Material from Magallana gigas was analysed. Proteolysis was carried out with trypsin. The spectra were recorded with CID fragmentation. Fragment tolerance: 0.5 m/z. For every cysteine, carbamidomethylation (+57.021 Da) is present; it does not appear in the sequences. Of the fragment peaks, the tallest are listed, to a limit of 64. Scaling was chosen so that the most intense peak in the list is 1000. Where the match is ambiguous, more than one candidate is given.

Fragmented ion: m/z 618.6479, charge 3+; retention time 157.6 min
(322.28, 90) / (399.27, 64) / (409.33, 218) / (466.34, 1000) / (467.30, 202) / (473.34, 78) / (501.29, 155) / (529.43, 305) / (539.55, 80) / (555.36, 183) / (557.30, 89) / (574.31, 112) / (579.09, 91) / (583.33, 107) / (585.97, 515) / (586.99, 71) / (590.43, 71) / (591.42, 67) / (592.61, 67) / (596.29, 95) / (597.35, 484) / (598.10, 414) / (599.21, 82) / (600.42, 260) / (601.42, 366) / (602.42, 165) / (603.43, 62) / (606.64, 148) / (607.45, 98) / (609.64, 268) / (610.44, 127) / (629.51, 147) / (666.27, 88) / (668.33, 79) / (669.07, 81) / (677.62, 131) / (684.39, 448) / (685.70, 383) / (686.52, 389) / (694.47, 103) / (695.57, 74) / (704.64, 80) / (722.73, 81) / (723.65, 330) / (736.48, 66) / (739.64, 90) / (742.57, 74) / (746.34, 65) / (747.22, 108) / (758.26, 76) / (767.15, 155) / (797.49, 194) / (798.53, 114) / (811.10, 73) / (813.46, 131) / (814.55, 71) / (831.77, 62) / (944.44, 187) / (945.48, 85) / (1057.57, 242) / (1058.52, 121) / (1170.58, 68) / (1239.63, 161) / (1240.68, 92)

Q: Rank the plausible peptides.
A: SGAEGVLQAMLLSMGSFR
Posterior probability: 99%
Next best: nothing close

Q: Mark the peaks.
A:
  322.28 y2+
  409.33 y3+
  466.34 y4+
  597.35 y5+
  684.39 y6+
  797.49 y7+
  399.27 y7++
  677.62 y12++
  501.29 b6+
  742.57 b8+
  813.46 b9+
  944.44 b10+
  1057.57 b11+
  529.43 b11++
  1170.58 b12+
  585.97 b12++
  629.51 b13++
  723.65 b15++
  767.15 b16++
  668.33 y12-H2O++
  811.10 y15-H2O++
  596.29 b7-H2O+
  467.30 y4+ isotope
  798.53 y7+ isotope
  814.55 b9+ isotope
  945.48 b10+ isotope
  1058.52 b11+ isotope

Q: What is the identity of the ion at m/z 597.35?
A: Peak at m/z 597.35, assigned y5+: the last 5 residues (MGSFR), charge 1+.

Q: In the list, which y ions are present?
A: y2, y3, y4, y5, y6, y7 and y12.

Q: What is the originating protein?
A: Uncharacterized protein (A0A8W8N6E6), residues 418 to 435 (shared; other genes: 2).

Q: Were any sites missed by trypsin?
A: No, none.